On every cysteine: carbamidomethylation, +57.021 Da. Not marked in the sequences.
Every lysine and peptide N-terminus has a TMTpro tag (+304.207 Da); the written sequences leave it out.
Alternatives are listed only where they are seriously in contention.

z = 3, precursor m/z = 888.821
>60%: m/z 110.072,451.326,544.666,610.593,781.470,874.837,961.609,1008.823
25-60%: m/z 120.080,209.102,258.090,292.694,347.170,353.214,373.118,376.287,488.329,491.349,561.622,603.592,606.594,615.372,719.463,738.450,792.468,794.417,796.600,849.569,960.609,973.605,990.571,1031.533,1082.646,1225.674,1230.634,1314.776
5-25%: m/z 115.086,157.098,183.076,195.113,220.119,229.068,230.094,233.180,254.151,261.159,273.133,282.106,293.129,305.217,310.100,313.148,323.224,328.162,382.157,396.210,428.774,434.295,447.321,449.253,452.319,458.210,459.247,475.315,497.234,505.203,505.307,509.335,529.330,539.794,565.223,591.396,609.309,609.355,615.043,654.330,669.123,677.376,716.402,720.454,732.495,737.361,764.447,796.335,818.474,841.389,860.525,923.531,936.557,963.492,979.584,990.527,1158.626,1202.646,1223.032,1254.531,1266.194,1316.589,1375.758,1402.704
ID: ITTVLQPCDLFYQTTQK 0.90
Chemical formula: C108[13C]14H196N24[15N]4O35S
Theoretical neutral mass: 2663.4490 Da
Species: Homo sapiens
Observed mass: 2663.441 Da
Assigned peaks: 781.470 (y4), 451.326 (y1), 960.609 (b6), 719.463 (b4), 120.080 (immonium F), 491.349 (a2), 764.447 (y4-17), 1202.646 (y7-17), 434.295 (y1-17)

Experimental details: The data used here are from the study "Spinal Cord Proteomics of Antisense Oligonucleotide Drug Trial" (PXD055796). The material is from Homo sapiens. The sample: run type: fraction series; material: spinal cord tissue; extract: high-pH reversed-phase peptide fraction; fraction: 28. Peptides were produced with trypsin as the protease. The fragmentation method was HCD, and the measurements were made on Orbitrap Astral.